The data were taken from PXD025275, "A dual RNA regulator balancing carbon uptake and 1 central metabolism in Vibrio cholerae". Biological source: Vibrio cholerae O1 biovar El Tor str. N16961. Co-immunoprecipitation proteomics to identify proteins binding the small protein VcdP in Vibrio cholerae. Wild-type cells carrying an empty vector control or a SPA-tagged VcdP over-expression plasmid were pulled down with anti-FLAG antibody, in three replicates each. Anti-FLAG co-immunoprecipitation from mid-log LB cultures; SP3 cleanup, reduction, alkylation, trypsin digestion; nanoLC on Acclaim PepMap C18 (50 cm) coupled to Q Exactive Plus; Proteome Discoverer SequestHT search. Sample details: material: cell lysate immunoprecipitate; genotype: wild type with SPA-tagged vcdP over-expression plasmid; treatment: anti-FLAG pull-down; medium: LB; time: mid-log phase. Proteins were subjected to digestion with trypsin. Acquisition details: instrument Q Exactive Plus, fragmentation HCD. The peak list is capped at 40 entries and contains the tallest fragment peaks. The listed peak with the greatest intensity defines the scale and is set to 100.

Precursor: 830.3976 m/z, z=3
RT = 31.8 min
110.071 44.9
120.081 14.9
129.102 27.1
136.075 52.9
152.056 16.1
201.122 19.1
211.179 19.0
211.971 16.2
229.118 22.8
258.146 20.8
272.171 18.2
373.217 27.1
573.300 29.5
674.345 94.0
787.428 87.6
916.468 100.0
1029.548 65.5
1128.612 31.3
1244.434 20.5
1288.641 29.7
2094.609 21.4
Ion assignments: 272.17 = y2, 373.22 = y3, 573.30 = y5, 674.35 = y6, 787.43 = y7, 916.47 = y8, 1029.55 = y9, 1128.61 = y10, 201.12 = SI internal, 110.07 = imm(H)
Rank 1: HSIM[Oxidation]ENQM[Oxidation]DGSVVLEITAETPR
Confidence: fairly confident
Molecular formula: C102H169N29O39S2
Share of listed intensity explained: 66%
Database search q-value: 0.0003
Protein: Lipoprotein, putative (VC_2298, Q9KPR8)
Location: 130-151
Observed mass: 2488.171 Da
Order not shown by the fragments: H1-V12, A18-E19, P21-R22